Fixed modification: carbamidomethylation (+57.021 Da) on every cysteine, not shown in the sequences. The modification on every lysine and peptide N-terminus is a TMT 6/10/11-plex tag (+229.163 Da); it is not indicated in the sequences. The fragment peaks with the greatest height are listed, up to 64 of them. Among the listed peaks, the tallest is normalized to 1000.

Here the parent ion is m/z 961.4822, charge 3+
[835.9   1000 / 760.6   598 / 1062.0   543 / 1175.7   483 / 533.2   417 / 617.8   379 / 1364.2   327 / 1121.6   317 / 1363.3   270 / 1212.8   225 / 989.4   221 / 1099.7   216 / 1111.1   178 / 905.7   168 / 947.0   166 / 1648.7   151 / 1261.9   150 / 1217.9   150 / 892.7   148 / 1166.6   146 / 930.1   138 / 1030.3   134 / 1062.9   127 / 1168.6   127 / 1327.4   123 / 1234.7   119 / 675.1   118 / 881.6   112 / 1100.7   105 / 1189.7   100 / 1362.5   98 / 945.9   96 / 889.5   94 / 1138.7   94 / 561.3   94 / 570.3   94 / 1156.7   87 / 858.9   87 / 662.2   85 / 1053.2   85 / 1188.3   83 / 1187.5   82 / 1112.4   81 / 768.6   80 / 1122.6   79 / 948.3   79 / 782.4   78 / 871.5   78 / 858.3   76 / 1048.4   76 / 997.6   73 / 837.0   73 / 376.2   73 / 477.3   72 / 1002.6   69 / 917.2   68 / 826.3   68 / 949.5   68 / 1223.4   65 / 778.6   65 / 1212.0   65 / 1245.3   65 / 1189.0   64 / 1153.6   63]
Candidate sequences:
1. MGDEGGESELLGEDLPLEPSVTK with a sodium ion in place of a proton (+21.982 Da) (unlocalised): 90%
Protein: C-Jun-amino-terminal kinase-interacting protein 4 (SPAG9, O60271)
Position in protein: 1283-1305
Protein's organism: Homo sapiens
Precursor neutral mass: 2881.425 Da
Peaks accounted for:
| m/z | ion |
|---|---|
| 835.9 | b14++ |
| 760.6 | y5 |
| 1062.0 | b18++ |
| 1175.7 | y20++ |
| 533.2 | b3 |
| 617.8 | b10++ |
| 1121.6 | b9 |
| 1212.8 | y9 |
| 1099.7 | y8 |
| 905.7 | b7 |
| 1648.7 | y13 |
| 1261.9 | y22++ |
| 892.7 | b15++ |
| 1166.6 | y20-H2O++ |
| 1234.7 | b10 |
| 881.6 | y14++ |
| 1100.7 | y8 isotope |
| 889.5 | y6 |
| 561.3 | b9++ |
| 662.2 | b4 |
| 1053.2 | b18-H2O++ |
| 768.6 | y12++ |
| 1122.6 | b9 isotope |
| 871.5 | y6-H2O |
| 997.6 | b17++ |
| 376.2 | y1 |
| 477.3 | y2 |
| 1002.6 | y7 |
| 778.6 | b13++ |
| 1245.3 | b22-H2O++ |

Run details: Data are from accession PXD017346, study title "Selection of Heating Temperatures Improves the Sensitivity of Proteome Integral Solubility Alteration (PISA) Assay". Sample: Homo sapiens. The peptides come from proteins digested with trypsin. MS instrument: Orbitrap Fusion | fragmentation: CID. Fragment m/z values are accurate only to about 0.5.